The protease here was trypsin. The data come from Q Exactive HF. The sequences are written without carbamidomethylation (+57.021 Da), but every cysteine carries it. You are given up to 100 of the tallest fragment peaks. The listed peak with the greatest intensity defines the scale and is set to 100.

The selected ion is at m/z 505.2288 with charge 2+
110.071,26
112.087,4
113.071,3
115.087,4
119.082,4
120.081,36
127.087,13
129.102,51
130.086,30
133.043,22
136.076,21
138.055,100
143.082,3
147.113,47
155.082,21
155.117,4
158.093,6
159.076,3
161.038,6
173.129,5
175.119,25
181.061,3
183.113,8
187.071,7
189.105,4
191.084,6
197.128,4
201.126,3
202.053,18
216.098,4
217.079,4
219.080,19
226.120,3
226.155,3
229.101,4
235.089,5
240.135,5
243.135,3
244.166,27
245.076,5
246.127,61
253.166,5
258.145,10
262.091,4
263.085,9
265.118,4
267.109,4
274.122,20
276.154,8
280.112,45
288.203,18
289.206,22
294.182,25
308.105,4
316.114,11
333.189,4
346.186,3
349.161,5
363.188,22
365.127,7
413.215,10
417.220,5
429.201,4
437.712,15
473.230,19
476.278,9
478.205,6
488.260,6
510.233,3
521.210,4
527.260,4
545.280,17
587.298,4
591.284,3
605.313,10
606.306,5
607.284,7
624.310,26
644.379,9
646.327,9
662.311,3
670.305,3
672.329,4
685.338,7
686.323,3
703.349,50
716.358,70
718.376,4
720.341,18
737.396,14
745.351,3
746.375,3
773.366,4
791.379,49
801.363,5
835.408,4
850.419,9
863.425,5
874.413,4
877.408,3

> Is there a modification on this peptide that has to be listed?
Yes: oxidation on M2.

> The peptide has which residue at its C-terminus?
It is lysine (K).

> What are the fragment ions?
129.102 y1-H2O | 130.086 y1-NH3 | 147.113 y1 | 155.082 b2-CH4SO | 191.084 a2 | 219.080 b2 | 226.120 b3-CH4SO | 258.145 y2-H2O | 276.154 y2 | 363.188 y3 | 473.230 prec-CH4SO 2+ | 587.298 y5-H2O | 605.313 y5 | 670.305 b7-CH4SO | 720.341 y6 | 773.366 y7-H2O | 791.379 y7 | 874.413 y8-CH4SO

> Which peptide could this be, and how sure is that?
AM[+15.9949]ADELSEK (confidence 99%)